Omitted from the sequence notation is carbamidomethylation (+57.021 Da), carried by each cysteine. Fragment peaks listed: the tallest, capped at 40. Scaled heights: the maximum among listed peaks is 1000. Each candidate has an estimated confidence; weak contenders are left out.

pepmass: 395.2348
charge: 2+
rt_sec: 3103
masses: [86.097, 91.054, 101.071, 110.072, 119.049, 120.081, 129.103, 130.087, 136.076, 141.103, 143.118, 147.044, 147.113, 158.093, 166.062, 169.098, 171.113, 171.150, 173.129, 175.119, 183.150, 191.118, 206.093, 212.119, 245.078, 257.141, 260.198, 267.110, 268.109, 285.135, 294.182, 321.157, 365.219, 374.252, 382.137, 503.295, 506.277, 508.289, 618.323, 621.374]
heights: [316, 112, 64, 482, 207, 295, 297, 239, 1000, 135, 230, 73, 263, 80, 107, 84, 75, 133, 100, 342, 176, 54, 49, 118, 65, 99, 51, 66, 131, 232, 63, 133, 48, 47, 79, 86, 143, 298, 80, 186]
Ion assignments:
175.12	y1 +R
508.29	y4 +GIY
621.37	y5 +I
169.10	b2 +AP
158.09	y1-NH3
321.16	y2-NH3
141.10	a2
86.10	Imm-L/I
136.08	Imm-Y
ID: APIGIYR (confidence 85%)
Calculated monoisotopic mass: 788.4545 Da
Mass error: +0.7 ppm
Bonds covered: 3 of 6
Protein match: Periplasmic binding protein (HMPREF0397_0124, D5RA89)
Position in protein: 280-286
Species: Fusobacterium nucleatum

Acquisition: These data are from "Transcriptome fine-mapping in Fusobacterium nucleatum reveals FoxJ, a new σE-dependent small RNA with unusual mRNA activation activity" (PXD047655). The sample material stems from Fusobacterium nucleatum subsp. nucleatum ATCC 23726. Experimental condition: strain: ATCC 23726; material: cells; genome: NZ_CP028109.1. Protease: trypsin. Tandem mass spectra were obtained on Orbitrap Fusion by means of HCD fragmentation.